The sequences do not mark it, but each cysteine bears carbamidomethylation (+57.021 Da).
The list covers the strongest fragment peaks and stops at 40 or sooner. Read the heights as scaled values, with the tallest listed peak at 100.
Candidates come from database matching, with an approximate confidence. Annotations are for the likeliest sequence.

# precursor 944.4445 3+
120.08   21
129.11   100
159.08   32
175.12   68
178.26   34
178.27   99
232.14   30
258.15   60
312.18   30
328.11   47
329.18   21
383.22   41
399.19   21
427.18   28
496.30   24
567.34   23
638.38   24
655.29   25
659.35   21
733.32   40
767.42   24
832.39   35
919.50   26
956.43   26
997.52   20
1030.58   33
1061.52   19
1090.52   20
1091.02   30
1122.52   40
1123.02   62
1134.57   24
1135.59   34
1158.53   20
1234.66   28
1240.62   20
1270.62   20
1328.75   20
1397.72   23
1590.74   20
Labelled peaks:
175.12 → y1
1123.02 → y20 2+ M+1
258.15 → b3
328.11 → internal PDD
383.22 → y3
1122.52 → y20 2+
159.08 → b2
312.18 → y2
1091.02 → y20-CH4SO 2+ M+1
427.18 → internal PDDV
655.29 → internal PDDVLD
496.30 → y4
638.38 → y6
767.42 → y7
567.34 → y5
120.08 → immonium F
329.18 → b4
1240.62 → y11-CH4SO
1090.52 → y20-CH4SO 2+
997.52 → y9-CH4SO
1061.52 → y9
Likeliest peptide: TGVASTAPDDVLDGDLNEFM[+15.9949]EAALAHR
Estimated confidence: probable
Chemical formula: C119H187N33O45S; Source protein: Peptide chain release factor 2 (prfB, Q2K9N9); Position in protein: 283-309; Organism: Rhizobium etli; Measured neutral mass: 2830.312 Da

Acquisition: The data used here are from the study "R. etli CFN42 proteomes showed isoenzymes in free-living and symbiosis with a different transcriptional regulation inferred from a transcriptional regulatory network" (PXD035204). Source species: Rhizobium etli CFN 42. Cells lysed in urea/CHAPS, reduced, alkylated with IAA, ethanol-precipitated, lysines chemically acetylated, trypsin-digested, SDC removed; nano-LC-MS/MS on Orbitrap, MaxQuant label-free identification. Conditions of this sample: strain: CFN42; material: free-living cells; setting: free-living culture; time: 6 h growth; medium: minimal medium with ammonium chloride and succinate. The proteins had been digested by trypsin. Spectra were recorded on LTQ using HCD fragmentation.